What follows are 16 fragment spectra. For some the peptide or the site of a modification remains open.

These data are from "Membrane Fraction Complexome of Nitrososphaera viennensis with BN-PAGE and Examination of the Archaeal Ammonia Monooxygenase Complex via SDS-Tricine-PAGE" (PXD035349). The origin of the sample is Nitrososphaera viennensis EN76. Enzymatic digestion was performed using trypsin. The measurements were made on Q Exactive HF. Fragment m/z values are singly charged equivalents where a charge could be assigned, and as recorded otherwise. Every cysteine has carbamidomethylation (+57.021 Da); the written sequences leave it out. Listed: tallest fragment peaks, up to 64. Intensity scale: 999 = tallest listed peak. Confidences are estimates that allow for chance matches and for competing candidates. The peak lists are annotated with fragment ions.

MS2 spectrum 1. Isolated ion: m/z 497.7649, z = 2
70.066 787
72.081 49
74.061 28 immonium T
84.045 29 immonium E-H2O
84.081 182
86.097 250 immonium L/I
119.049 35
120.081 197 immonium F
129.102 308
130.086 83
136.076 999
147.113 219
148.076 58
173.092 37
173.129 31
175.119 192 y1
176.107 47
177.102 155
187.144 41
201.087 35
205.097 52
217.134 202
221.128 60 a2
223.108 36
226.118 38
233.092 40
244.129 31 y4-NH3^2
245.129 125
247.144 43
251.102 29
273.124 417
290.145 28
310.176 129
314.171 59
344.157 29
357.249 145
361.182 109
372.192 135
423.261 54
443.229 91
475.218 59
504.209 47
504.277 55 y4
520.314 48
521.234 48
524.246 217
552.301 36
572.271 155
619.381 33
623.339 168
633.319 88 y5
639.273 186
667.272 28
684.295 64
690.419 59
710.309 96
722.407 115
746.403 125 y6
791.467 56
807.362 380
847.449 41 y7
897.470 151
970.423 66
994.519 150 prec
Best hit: FTIESIER
How sure: probable, 90%
Molecular formula: C44H71N11O15
Calculated monoisotopic mass: 993.5131 Da
Precursor error: +2.1 ppm
Bonds covered: 5 of 7
Measured neutral mass: 993.515 Da

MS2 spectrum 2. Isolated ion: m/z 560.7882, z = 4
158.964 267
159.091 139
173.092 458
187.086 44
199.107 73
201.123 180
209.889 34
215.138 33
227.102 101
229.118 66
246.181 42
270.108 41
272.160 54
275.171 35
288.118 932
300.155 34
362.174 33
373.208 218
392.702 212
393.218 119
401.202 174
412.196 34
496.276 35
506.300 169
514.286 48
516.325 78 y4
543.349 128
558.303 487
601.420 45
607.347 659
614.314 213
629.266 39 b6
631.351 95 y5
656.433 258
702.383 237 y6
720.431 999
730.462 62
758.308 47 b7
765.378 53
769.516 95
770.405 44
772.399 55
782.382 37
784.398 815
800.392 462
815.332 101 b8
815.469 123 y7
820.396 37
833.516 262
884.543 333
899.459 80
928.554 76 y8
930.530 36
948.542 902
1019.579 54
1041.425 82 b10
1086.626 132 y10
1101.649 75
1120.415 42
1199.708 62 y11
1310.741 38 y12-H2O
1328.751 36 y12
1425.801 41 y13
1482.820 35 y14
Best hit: FSGHEAEGPELSALIADVNRK
How sure: probable, 90%
Molecular formula: C97H154N28O33
Calculated monoisotopic mass: 2239.1233 Da
Precursor error: +0.2 ppm
Bonds covered: 11 of 20
Measured neutral mass: 2239.124 Da

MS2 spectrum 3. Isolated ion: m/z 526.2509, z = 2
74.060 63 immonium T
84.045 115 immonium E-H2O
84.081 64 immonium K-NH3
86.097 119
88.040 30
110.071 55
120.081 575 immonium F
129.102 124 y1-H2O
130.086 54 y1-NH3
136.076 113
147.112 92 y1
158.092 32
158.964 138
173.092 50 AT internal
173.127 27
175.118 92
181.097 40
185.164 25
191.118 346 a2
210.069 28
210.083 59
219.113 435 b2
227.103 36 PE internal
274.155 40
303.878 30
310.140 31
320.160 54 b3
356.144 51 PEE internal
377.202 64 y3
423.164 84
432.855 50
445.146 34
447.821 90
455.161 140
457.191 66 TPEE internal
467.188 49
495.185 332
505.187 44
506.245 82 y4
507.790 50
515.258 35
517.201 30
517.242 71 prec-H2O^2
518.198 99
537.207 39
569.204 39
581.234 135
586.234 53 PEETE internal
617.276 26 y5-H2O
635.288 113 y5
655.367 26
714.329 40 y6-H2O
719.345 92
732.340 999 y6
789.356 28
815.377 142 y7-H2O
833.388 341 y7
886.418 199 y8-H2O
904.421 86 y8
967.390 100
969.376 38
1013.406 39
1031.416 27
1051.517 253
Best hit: FATPEETEK
How sure: confident, 99%
Molecular formula: C46H70N10O18
Calculated monoisotopic mass: 1050.4870 Da
Precursor error: +0.3 ppm
Bonds covered: 7 of 8
Measured neutral mass: 1050.487 Da

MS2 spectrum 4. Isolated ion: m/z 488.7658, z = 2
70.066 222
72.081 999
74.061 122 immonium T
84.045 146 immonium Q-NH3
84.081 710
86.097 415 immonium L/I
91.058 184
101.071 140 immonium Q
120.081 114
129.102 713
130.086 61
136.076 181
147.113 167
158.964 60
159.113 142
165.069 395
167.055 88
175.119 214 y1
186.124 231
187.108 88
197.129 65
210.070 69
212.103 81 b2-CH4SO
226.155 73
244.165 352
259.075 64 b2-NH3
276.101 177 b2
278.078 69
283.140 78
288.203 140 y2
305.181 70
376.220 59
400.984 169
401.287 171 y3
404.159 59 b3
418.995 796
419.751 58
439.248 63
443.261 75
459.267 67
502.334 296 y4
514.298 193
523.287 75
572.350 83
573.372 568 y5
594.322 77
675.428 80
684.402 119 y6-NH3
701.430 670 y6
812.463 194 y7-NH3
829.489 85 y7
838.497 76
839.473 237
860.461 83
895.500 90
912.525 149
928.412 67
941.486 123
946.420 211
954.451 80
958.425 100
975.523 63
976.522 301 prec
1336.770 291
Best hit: M(+15.99)QQATILR
How sure: confident, 99%
Molecular formula: C40H73N13O13S
Calculated monoisotopic mass: 975.5172 Da
Precursor error: -0.1 ppm
Bonds covered: 7 of 7
Measured neutral mass: 975.517 Da

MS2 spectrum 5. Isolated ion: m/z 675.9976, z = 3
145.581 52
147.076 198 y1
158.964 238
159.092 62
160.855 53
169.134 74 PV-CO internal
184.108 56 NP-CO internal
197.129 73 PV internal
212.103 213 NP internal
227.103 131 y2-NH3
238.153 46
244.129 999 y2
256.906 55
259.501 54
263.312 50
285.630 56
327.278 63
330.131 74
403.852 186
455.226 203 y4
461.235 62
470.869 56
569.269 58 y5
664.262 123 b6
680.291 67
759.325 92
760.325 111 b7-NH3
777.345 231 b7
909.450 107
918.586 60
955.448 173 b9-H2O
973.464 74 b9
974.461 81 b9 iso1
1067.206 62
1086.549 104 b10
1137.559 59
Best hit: ANTTM(+15.99)EIPVLLEENPNPQ
How sure: probable, 90%
Molecular formula: C86H140N22O32S
Calculated monoisotopic mass: 2024.9725 Da
Precursor error: -0.7 ppm
Bonds covered: 8 of 17
Measured neutral mass: 2024.971 Da

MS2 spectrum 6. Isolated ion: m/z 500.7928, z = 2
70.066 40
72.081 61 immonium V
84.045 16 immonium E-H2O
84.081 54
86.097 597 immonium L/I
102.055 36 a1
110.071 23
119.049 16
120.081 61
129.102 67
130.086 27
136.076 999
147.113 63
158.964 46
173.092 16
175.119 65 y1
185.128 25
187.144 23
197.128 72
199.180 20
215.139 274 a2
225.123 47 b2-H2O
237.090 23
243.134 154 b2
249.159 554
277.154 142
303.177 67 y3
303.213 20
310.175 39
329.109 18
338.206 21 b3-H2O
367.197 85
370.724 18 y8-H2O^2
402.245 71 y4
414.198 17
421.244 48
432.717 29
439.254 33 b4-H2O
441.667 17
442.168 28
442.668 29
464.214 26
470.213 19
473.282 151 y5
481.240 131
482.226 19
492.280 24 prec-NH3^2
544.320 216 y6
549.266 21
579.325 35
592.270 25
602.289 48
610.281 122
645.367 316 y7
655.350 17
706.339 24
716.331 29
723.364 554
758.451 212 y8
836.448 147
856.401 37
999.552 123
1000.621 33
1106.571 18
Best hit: ELLTAAVGAR
How sure: confident, 99%
Molecular formula: C43H77N13O14
Calculated monoisotopic mass: 999.5713 Da
Precursor error: -0.2 ppm
Bonds covered: 7 of 9
Measured neutral mass: 999.571 Da

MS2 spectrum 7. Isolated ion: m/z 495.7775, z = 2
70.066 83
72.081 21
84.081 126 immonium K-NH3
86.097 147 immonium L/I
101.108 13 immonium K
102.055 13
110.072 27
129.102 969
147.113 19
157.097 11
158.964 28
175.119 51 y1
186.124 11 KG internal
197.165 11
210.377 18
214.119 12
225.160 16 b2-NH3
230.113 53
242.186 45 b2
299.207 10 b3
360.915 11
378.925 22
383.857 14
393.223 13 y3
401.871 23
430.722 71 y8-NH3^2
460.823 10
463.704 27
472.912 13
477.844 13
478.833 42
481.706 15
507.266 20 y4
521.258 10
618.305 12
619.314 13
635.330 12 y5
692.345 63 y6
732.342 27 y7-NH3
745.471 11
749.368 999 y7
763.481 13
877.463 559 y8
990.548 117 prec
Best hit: IKGGQNFAR
How sure: confident, 99%
Molecular formula: C43H71N15O12
Calculated monoisotopic mass: 989.5407 Da
Precursor error: -0.2 ppm
Bonds covered: 7 of 8
Measured neutral mass: 989.540 Da

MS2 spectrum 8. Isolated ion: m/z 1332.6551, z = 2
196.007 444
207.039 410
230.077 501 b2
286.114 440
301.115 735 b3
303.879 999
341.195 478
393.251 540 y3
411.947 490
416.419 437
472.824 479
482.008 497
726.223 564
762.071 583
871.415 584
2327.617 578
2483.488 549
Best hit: NDAITGGGVLTINDAEETGADTGVFVK
How sure: possible, 60%
Other contenders: none of these (possible, 40%)
Measured neutral mass: 2663.296 Da

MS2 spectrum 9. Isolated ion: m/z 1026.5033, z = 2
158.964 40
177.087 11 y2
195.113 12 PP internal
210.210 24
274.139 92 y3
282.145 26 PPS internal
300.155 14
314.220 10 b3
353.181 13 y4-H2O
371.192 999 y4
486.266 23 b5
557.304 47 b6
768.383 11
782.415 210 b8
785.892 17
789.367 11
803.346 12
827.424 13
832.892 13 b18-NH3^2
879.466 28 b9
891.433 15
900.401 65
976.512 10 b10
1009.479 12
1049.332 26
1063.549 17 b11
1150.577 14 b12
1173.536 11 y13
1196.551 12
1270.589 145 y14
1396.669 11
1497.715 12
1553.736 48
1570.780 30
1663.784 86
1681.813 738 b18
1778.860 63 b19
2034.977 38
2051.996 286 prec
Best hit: KGKGDAPQPPSSGTSTGQPPSA
How sure: confident, 99%
Molecular formula: C85H138N26O33
Calculated monoisotopic mass: 2050.9920 Da
Precursor error: +0.0 ppm
Bonds covered: 11 of 21
Measured neutral mass: 2050.992 Da

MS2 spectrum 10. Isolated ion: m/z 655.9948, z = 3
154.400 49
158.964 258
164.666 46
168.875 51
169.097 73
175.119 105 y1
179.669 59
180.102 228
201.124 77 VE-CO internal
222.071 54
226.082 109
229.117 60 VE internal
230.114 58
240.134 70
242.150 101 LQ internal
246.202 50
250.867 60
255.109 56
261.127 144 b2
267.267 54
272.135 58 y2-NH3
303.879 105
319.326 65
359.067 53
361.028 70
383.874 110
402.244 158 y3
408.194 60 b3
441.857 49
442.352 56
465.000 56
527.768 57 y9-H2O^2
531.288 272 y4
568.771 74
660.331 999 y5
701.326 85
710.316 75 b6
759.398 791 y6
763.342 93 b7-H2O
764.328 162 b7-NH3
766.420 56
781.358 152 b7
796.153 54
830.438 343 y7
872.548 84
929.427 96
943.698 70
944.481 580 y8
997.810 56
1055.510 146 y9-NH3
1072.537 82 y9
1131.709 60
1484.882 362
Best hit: LM(+15.99)FTNSALQNAVEELNR
How sure: confident, 99%
Molecular formula: C83H136N24O29S
Calculated monoisotopic mass: 1964.9626 Da
Precursor error: -0.0 ppm
Bonds covered: 12 of 16
Measured neutral mass: 1964.963 Da

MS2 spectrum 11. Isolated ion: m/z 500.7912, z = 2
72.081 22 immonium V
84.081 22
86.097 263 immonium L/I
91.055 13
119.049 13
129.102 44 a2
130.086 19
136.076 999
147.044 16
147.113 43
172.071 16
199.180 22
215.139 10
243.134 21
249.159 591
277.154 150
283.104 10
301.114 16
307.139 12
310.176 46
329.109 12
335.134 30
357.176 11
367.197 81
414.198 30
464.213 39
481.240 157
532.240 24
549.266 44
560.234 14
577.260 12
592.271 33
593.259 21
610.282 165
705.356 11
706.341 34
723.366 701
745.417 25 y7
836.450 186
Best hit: GVVSAVEIAR
How sure: possible, 60%
Other contenders: none of these (possible, 40%)
Measured neutral mass: 999.568 Da

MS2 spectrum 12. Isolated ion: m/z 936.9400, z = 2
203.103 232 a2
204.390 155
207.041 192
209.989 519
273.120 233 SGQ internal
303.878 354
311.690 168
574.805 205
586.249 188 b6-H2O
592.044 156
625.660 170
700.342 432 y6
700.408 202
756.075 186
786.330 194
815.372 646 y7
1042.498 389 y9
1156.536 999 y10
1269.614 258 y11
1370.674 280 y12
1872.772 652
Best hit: TESGQTINNIDSGFFSR
How sure: probable, 90%
Molecular formula: C79H121N23O30
Calculated monoisotopic mass: 1871.8650 Da
Precursor error: +0.3 ppm
Bonds covered: 6 of 16
Measured neutral mass: 1871.865 Da

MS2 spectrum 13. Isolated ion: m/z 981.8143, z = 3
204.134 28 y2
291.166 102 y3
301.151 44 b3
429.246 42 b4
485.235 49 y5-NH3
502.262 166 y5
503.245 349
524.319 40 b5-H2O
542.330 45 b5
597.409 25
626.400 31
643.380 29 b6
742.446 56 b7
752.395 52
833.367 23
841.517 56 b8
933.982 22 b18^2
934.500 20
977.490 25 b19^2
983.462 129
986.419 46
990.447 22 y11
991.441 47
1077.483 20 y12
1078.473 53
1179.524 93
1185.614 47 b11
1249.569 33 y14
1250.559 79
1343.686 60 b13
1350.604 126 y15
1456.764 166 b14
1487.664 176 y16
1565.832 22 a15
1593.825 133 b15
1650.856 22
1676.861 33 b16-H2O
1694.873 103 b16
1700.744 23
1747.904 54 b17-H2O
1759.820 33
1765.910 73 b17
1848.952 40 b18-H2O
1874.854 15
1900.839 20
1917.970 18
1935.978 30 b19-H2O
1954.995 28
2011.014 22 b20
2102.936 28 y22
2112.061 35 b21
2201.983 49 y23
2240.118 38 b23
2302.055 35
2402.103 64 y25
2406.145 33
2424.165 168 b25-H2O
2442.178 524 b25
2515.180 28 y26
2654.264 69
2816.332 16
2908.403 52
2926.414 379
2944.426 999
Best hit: KGDKLTVVNDDSAIHTATSGTGASDPNSGK
How sure: confident, 99%
Molecular formula: C120H199N37O49
Calculated monoisotopic mass: 2942.4217 Da
Precursor error: -0.2 ppm
Bonds covered: 20 of 29
Measured neutral mass: 2942.421 Da

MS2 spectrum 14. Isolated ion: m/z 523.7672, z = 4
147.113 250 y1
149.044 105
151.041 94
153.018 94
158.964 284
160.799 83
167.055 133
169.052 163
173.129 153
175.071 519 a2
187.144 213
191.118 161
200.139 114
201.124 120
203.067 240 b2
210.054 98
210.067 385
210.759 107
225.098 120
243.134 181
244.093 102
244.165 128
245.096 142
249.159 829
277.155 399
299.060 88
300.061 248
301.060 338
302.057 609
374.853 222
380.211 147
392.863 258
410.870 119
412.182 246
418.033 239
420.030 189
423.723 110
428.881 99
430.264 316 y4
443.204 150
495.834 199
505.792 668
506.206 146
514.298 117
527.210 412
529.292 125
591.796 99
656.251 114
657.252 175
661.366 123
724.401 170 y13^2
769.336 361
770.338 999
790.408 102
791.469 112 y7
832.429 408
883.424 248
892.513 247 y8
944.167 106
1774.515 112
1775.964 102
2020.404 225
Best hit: DSAFSHAFISHTTIFPSVK
How sure: probable, 90%
Molecular formula: C97H142N24O28
Calculated monoisotopic mass: 2091.0425 Da
Precursor error: -1.4 ppm
Bonds covered: 6 of 18
Measured neutral mass: 2091.040 Da

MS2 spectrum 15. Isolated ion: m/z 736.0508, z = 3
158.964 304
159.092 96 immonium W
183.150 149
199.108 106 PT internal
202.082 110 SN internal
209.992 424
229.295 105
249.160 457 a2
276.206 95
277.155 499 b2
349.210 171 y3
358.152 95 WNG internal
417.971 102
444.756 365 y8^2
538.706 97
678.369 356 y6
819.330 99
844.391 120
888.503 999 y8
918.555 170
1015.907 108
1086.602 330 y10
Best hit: IYVWNGVSNSPTPLSEITTK
How sure: probable, 90%
Molecular formula: C100H156N24O32
Calculated monoisotopic mass: 2205.1317 Da
Precursor error: -0.5 ppm
Bonds covered: 5 of 19
Measured neutral mass: 2205.131 Da

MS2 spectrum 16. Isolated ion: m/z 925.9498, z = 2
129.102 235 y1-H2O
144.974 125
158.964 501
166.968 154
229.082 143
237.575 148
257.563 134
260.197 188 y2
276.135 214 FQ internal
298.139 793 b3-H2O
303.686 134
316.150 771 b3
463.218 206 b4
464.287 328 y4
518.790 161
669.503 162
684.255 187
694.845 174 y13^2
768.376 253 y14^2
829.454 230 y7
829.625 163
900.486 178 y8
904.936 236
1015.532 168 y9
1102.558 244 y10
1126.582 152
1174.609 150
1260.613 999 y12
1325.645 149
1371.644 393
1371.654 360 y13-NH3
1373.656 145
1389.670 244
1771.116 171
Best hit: DSLFQSASDAHDIGFLK
How sure: confident, 99%
Molecular formula: C82H123N21O28
Calculated monoisotopic mass: 1849.8846 Da
Precursor error: +0.2 ppm
Bonds covered: 9 of 16
Measured neutral mass: 1849.885 Da